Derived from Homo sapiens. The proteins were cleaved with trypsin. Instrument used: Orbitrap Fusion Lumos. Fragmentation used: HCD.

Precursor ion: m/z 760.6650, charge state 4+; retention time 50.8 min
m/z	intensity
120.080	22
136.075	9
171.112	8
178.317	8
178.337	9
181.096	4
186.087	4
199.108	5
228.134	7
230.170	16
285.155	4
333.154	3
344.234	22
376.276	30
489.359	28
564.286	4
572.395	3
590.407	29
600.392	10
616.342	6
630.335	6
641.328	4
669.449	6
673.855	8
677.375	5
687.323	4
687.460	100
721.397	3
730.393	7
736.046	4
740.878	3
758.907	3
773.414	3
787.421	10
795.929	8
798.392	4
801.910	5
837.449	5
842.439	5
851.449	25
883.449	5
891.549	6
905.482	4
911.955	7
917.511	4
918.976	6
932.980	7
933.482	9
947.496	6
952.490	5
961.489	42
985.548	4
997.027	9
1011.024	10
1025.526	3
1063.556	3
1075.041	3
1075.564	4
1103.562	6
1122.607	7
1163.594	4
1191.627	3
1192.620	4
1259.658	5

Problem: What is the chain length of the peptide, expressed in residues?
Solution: Length: 25 residues.

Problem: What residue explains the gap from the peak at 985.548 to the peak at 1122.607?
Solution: Measured gap 137.059 versus residue mass 137.059: a match to histidine (H).

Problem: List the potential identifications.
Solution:
- VGAVDADK[TMT6plex]HHSLGGQYGVQGFPTIK[TMT6plex]: 0.99

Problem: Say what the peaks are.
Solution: 120.080 is immonium F; 136.075 is immonium Y; 171.112 is int. AV; 181.096 is int. PT-18; 186.087 is int. GQ; 199.108 is int. PT; 228.134 is b(3); 230.170 is intact tag; 285.155 is int. GVQ; 333.154 is int. QGF; 344.234 is y(4)^2; 376.276 is y(1); 489.359 is y(2); 572.395 is y(3)-18; 590.407 is y(3); 630.335 is b(10)^2; 641.328 is b(17)^3; 669.449 is y(4)-18; 673.855 is b(11)^2; 687.460 is y(4); 721.397 is b(12)-18^2; 730.393 is b(12)^2; 736.046 is b(20)^3; 758.907 is b(13)^2; 787.421 is b(14)^2; 842.439 is b(15)-18^2; 851.449 is b(15)^2; 891.549 is y(6); 932.980 is b(16)^2; 933.482 is b(16)^2 iso1; 952.490 is b(17)-18^2; 961.489 is b(17)^2; 985.548 is b(8); 1011.024 is b(18)^2; 1103.562 is b(20)^2; 1122.607 is b(9); 1259.658 is b(10)

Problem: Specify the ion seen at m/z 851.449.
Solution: The peak at m/z 851.449 belongs to b(15)^2, i.e. the first 15 residues (VGAVDADKHHSLGGQ), charge 2+.

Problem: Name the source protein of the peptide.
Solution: Protein disulfide-isomerase A6 (PDIA6, Q15084), residues 78 to 102.

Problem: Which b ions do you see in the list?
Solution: b3, b8, b9, b10, b11, b12, b13, b14, b15, b16, b17, b18 and b20.

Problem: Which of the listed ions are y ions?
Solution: y1, y2, y3, y4 and y6.